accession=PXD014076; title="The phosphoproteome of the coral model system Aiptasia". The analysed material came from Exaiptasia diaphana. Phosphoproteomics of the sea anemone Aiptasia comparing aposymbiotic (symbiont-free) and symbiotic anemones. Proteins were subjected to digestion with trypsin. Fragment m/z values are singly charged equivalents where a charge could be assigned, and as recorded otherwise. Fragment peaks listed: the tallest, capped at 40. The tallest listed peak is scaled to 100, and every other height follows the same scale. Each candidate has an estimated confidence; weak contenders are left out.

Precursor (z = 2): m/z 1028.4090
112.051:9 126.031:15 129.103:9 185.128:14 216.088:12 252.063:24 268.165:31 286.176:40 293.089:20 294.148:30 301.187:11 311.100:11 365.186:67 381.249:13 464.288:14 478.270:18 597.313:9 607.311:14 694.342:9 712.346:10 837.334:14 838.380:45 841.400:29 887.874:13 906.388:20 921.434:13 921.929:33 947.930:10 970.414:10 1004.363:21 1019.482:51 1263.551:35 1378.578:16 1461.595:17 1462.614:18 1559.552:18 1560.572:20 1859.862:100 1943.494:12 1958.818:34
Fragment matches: y1-18 at 129.103 | b2 at 185.128 | b3-18 at 268.165 | b3 at 286.176 | y2 at 294.148 | y3-64 at 301.187 | y3 at 365.186 | b4-18 at 381.249 | y4 at 478.270 | y5 at 607.311 | b7-98 at 712.346 | b8-98 at 841.400 | y8-98 at 906.388 | y8 at 1004.363 | y12-98 at 1378.578
Best hit: LATLT[Phospho]DDELS[Phospho]DDEIAM[Oxidation]K - 80%; alternatively LAT[Phospho]LTDDELS[Phospho]DDEIAM[Oxidation]K - 15%
Organism: Exaiptasia diaphana